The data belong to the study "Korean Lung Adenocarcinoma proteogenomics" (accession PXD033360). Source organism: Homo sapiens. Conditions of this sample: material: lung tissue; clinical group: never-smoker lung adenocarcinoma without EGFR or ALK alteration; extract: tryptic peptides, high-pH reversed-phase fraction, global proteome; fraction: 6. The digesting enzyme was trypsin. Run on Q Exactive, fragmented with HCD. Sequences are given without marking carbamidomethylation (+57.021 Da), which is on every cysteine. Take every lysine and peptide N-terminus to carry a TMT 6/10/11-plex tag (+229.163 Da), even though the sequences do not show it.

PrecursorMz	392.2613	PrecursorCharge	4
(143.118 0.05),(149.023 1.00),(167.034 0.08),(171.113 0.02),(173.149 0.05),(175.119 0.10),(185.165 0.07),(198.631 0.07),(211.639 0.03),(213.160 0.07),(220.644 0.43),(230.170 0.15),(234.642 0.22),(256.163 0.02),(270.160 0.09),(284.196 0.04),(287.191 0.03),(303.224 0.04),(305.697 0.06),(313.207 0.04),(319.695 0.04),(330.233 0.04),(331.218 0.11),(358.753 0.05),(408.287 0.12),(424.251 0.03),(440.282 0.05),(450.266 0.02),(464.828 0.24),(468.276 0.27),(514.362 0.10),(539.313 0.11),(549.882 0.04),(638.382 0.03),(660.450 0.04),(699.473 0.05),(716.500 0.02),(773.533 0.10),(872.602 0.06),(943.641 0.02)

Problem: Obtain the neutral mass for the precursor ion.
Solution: 1565.016 Da [(m/z − 1.00728) × 4].

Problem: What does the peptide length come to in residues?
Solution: Residues: 10.

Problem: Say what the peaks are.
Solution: y1+ +R = 175.119 | y4+ +ALK = 716.500 | y4++ = 358.753 | y5++ +V = 408.287 | y6++ +L = 464.828 | y7++ +V = 514.362 | y8++ +A = 549.882 | b1+ +T = 331.218 | b2+ +H = 468.276 | b2++ = 234.642 | b3+ +A = 539.313 | b3++ = 270.160 | b4+ +V = 638.382 | b4++ = 319.695 | y4-NH3+ = 699.473 | b2-H2O+ = 450.266 | a1+ = 303.224 | a2+ = 440.282 | internal AV-CO = 143.118 | internal AV = 171.113 | internal VL-CO = 185.165 | internal VL = 213.160 | internal AVL = 284.196 | intact tag = 230.170

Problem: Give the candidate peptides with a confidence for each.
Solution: {"THAVLVALKR": "secure"}